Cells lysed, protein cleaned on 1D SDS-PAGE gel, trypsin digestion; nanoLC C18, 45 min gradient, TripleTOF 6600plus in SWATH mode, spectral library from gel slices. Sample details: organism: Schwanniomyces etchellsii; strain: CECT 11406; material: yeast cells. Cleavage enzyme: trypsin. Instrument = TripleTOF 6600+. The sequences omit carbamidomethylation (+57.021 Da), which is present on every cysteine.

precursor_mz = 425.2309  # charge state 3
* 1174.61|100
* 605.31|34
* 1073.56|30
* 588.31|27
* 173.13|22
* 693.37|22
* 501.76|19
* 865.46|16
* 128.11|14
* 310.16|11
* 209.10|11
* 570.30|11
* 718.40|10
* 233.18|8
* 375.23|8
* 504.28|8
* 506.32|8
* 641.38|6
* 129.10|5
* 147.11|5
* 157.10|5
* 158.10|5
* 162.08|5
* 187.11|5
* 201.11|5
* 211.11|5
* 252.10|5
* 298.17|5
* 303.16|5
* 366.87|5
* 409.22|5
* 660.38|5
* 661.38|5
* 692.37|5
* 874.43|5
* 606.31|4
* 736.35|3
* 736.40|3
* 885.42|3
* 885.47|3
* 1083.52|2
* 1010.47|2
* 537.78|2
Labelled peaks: y1 (147.11) | y3 (375.23) | y4 (504.28) | y5 (605.31) | y5(2+) (303.16) | y6 (718.40) | y7 (865.46) | y8(2+) (501.76) | y9 (1073.56) | y10 (1174.61) | b4 (409.22) | a2 (173.13)
Best match: VTAHFITELDK, confident
Formula: C58H92N14O18
Monoisotopic mass: 1272.6714 Da
Precursor mass error: -0.4 ppm
Intensity explained: 55%
Precursor neutral mass: 1272.671 Da